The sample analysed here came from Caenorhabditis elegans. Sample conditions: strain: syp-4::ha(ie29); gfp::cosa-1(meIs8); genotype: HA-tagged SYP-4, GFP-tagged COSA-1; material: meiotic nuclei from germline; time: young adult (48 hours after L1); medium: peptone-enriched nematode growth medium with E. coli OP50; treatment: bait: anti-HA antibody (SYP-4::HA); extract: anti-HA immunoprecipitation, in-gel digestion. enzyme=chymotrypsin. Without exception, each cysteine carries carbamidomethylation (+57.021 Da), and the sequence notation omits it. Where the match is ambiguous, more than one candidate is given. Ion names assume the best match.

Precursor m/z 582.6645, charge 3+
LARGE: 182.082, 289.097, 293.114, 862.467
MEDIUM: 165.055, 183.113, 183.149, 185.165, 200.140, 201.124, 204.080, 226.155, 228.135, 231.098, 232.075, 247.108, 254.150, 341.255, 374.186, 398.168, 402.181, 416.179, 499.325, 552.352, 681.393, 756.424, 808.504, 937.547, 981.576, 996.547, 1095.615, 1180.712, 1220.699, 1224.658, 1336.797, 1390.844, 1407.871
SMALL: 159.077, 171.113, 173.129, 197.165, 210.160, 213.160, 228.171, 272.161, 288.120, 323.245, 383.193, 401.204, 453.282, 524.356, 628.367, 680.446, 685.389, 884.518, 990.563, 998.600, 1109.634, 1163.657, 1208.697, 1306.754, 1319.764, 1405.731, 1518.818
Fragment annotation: 182.08 is y1+; 210.16 is b2-H2O+; 228.17 is b2+; 254.15 is ISA-H2O internal; 272.16 is ISA internal; 288.12 is SAE internal; 293.11 is y2-H2O+; 323.25 is b3-H2O+; 341.26 is b3+; 401.20 is ISAE internal; 453.28 is PKVQ internal; 499.33 is b5+; 552.35 is PKVQV internal; 628.37 is b6+; 681.39 is PKVQVE internal; 685.39 is b7+; 756.42 is b8+; 862.47 is y7+; 884.52 is b9+; 981.58 is b10+; 990.56 is y8+; 1319.76 is b13-NH3+; 1336.80 is b13+; 1405.73 is y13+; 1518.82 is y14+
Peptide: KVISAEGAKPKVQVEY
Conf.: 99%
PTMs: none; Calculated mass: 1744.9723 Da; Precursor error: -0.4 ppm; Explained intensity: 42%; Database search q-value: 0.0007; Protein match: Heat shock protein hsp-1 (hsp-1, P09446); Protein positions: 93-108; Organism: Caenorhabditis elegans; Precursor neutral mass: 1744.972 Da